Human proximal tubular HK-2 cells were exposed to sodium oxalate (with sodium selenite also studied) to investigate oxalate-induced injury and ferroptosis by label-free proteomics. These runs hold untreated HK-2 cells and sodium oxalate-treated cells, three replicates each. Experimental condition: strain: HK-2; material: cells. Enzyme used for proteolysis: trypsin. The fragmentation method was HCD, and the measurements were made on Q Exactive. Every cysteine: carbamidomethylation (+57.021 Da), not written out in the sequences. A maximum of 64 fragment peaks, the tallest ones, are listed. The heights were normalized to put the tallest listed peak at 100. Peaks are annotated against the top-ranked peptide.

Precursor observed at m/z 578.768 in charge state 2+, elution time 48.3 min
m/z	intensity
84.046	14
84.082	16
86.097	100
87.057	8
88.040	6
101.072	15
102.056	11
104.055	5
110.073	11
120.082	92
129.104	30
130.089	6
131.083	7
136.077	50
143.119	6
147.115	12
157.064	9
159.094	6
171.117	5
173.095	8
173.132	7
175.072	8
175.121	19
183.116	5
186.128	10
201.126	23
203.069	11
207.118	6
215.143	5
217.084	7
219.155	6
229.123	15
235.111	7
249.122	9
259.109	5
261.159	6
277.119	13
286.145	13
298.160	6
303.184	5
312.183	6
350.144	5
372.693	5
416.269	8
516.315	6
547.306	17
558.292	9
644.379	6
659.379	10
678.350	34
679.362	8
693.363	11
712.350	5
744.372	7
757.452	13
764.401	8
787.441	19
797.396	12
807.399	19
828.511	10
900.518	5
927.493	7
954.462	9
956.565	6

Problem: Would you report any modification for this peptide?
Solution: No reportable modification.

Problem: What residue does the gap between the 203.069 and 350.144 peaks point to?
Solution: The gap comes to 147.075. The residue that fits is phenylalanine (F), residue mass 147.068.

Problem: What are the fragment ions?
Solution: 84.046 (imm(E-H2O)) | 86.097 (imm(L/I)) | 88.040 (imm(D)) | 101.072 (imm(Q)) | 102.056 (imm(E)) | 104.055 (imm(M)) | 120.082 (imm(F)) | 175.072 (a2+) | 175.121 (y1+) | 203.069 (b2+) | 303.184 (y2+) | 350.144 (b3+) | 416.269 (y3+) | 547.306 (y4+) | 678.350 (y5+) | 807.399 (y6+) | 954.462 (y7+)

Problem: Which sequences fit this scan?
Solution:
* SDFEMMLQR (prob. 99%)

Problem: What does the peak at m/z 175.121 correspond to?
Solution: At m/z 175.121: y1+, corresponding to the last residue (R), charge 1+.

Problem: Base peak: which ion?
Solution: m/z 86.097: imm(L/I), the immonium ion of leucine or isoleucine.